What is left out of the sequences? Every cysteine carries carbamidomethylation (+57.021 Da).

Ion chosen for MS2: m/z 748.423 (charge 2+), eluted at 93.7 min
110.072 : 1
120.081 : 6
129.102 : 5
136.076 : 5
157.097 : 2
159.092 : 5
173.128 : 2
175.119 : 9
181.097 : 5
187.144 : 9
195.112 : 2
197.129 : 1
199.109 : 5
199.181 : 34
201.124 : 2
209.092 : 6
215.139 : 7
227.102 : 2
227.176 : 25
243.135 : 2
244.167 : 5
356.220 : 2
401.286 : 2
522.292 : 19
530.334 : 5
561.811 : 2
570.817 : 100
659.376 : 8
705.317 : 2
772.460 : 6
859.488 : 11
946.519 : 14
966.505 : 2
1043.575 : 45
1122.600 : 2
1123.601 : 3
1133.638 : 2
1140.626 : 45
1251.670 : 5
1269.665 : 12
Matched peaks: 173.128 (internal SL-CO), 175.119 (y1), 195.112 (internal PP), 199.109 (internal EP-CO), 199.181 (a2), 201.124 (internal SL), 209.092 (internal EP-H2O), 215.139 (internal IE-CO), 227.102 (internal EP), 227.176 (b2), 243.135 (internal IE), 356.220 (b3), 401.286 (y3), 522.292 (y9(2+)), 530.334 (y4), 561.811 (y10-H2O(2+)), 570.817 (y10(2+)), 659.376 (y5), 772.460 (y6), 859.488 (y7), 946.519 (y8), 966.505 (b9), 1043.575 (y9), 1122.600 (y10-H2O), 1123.601 (y10-NH3), 1140.626 (y10), 1251.670 (y11-H2O), 1269.665 (y11)
Sequence: LIEPPSSLEELLR
Conf.: 0.99
PTMs: none
Formula: C67H114N16O22
Calculated mass: 1494.8294 Da
Share of listed intensity explained: 88%
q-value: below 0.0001
Protein: Tudor domain-containing protein (LOC101268581, A0A3Q7HSC9)
Protein positions: 19-31
Organism: Solanum lycopersicum
Precursor neutral mass: 1494.831 Da

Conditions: Organism: Solanum lycopersicum. Sample details: strain: Micro-Tom; material: stamens from 10 mm floral buds. Proteins were proteolysed with trypsin. Recorded on Q Exactive.